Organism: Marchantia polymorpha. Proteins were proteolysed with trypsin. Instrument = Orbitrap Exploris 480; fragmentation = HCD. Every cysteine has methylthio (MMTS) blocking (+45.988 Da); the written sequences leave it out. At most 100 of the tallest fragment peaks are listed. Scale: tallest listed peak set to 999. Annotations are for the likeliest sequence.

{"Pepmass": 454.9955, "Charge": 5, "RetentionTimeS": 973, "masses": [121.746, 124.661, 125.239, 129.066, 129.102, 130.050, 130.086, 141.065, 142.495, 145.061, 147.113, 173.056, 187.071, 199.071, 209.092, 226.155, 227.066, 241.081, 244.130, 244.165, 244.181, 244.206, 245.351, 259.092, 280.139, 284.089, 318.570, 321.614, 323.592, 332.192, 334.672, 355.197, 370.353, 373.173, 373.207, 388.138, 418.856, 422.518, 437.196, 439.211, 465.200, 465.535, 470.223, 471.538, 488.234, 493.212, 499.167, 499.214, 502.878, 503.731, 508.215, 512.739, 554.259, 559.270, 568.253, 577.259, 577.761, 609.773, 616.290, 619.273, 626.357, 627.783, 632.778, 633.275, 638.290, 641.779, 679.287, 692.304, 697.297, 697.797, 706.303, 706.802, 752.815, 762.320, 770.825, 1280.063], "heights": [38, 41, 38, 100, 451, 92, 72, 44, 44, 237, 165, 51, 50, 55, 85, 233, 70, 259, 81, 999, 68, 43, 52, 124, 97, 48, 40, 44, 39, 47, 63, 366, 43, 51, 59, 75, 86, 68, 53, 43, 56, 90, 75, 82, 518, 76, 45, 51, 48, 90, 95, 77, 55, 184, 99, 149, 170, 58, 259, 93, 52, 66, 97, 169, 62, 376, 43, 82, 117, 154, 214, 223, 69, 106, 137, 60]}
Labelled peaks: y2 (244.17); y4 (488.23); y1-H2O (129.10); b10 2+ (641.78); y3-H2O (355.20); y6 (616.29); internal EE-H2O (241.08); internal N(deam)G-CO (145.06); y2-H2O (226.16); b11 2+ M+1 (706.80); b11 2+ (706.30); y5 (559.27); b9 2+ M+1 (577.76); b10-NH3 2+ (633.28); y1 (147.11); b11-NH3 2+ (697.80); b9 2+ (577.26); b12 2+ (770.83); internal EE (259.09); b11-H2O 2+ (697.30); b12-NH3 2+ (762.32); internal GA (129.07); b9-H2O 2+ (568.25); b10-H2O 2+ (632.78); y5 2+ (280.14); b8-H2O 2+ (503.73); b2 (244.13); b8 2+ (512.74); y4-H2O (470.22); y1-NH3 (130.09); b5 (638.29); y3 (373.21); b3 (373.17); internal N(deam)G (173.06); internal AD (187.07); b7-H2O 2+ (439.21)
Best hit: DKEQHKEEEEEEN(deam)GADEPK [high, 90%]
Formula: C91H139N25O43; Error: -2.1 ppm; Bonds covered: 14 of 18; Measured neutral mass: 2269.941 Da; Order not fixed by the main ion series: D1-K2, Q4-H5, K6-E8